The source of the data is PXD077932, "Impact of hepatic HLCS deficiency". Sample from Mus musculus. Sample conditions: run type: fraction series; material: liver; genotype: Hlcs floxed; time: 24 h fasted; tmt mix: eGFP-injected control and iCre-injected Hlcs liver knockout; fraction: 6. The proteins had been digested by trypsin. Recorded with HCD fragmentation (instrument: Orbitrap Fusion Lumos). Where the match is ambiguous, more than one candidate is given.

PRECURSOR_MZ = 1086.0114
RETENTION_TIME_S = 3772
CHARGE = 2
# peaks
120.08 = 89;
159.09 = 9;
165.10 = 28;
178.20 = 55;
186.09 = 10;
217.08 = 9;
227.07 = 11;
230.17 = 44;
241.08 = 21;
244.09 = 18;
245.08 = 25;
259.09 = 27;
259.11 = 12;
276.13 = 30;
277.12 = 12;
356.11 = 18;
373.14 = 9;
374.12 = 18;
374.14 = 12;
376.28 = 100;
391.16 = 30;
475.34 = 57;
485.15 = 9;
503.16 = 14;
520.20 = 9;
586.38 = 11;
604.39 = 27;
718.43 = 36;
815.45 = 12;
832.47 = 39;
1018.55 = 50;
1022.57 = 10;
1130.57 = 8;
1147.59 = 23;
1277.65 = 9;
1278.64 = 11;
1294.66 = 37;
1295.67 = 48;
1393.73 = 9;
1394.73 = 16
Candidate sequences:
- FQDEEEVFEWNNEVK[TMT6plex] - 99%
Modified residues: a TMT 6/10/11-plex tag on K15
Mass error: +1.1 ppm
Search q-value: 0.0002
Organism: Mus musculus
Precursor neutral mass: 2170.008 Da
Stretches of unproven order: F1-Q2
Peak assignments: 120.08 = imm. F | 159.09 = imm. W | 217.08 = int DE-CO | 227.07 = int DE-H2O | 230.17 = whole tag | 241.08 = int EE-H2O | 244.09 = int QD | 245.08 = int DE | 259.09 = int EE | 259.11 = b2-NH3 | 276.13 = b2 | 277.12 = int FE | 356.11 = int DEE-H2O | 373.14 = int QDE | 374.12 = int DEE | 374.14 = b3-NH3 | 376.28 = y1 | 391.16 = b3 | 475.34 = y2 | 503.16 = int DEEE | 520.20 = b4 | 586.38 = y3-H2O | 604.39 = y3 | 718.43 = y4 | 815.45 = y5-NH3 | 832.47 = y5 | 1018.55 = y6 | 1130.57 = y7-NH3 | 1147.59 = y7 | 1277.65 = y8-NH3 | 1278.64 = y8-NH3 13C | 1294.66 = y8 | 1295.67 = y8 13C | 1393.73 = y9